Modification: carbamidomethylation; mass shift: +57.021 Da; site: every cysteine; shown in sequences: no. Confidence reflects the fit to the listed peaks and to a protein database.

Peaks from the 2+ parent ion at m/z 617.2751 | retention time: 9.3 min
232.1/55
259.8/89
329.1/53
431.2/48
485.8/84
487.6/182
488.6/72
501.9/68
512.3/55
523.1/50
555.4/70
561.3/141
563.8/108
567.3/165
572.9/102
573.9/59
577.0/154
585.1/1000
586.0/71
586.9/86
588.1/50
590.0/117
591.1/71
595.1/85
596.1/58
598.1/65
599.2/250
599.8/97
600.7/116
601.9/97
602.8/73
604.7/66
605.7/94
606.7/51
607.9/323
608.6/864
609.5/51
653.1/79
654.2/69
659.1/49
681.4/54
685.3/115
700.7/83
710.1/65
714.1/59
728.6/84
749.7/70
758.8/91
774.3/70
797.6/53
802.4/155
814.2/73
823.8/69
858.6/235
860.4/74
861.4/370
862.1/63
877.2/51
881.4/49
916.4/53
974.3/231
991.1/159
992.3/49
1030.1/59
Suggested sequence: CVLSNHM[+15.9949]SNR
Reliability: fairly confident
Next best: none
Molecular formula: C47H80N18O17S2
Precursor mass error: -2.7 ppm
Bonds covered: 4 of 9
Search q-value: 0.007
Protein's organism: Trichococcus patagoniensis
Order not fixed by the main ion series: C1-V2, N5-H6, M7-R10
Identified fragments: 232.1 = a2, 431.2 = y7(2+), 523.1 = y4, 608.6 = precursor-H2O(2+), 774.3 = y6, 861.4 = y7, 974.3 = y8

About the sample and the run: The sample was sourced from Trichococcus patagoniensis. Sample conditions: strain: DSM 18806T; material: cells; treatment: growth at 30 °C; extract: French press lysate, in-gel tryptic digest; fraction: gel slice b. Proteolysis was carried out with trypsin. Setup: LTQ Orbitrap, CID. Fragment tolerance: 0.5 m/z.